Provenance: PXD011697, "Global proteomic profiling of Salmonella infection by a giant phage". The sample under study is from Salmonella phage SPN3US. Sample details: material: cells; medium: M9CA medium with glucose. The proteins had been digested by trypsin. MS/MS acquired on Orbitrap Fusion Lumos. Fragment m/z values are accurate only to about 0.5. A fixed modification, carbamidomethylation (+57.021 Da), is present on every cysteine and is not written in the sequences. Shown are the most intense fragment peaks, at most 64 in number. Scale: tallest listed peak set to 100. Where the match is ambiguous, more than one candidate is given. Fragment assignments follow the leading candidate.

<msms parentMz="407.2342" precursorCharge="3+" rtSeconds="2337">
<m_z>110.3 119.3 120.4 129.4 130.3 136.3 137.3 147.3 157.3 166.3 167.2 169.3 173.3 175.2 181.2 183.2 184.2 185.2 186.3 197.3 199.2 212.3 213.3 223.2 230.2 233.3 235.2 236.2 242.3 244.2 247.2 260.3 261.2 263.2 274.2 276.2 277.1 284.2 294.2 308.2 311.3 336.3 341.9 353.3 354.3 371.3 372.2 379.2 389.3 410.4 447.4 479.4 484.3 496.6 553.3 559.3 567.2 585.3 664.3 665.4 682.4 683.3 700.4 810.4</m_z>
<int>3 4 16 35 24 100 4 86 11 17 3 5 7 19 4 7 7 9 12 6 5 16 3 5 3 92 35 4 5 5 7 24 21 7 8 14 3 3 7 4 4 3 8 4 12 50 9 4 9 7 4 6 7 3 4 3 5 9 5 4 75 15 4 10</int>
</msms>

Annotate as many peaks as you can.
y6 = 682.4; y3 = 371.3; a2 = 235.2; y1 = 175.2; y6 M+1 = 683.3; y3^2 = 186.3; y3-NH3 = 354.3; y7 = 810.4; y3 M+1 = 372.2; y5 = 585.3; y2 = 274.2; y4 = 484.3; b2 = 263.2; y8^2 = 479.4

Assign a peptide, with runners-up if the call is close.
YVM[Oxidation]KPTLPVR
Match confidence: high, 99%

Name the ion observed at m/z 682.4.
The ion y6 gives the peak at m/z 682.4; it corresponds to the last 6 residues (PTLPVR), charge 1+.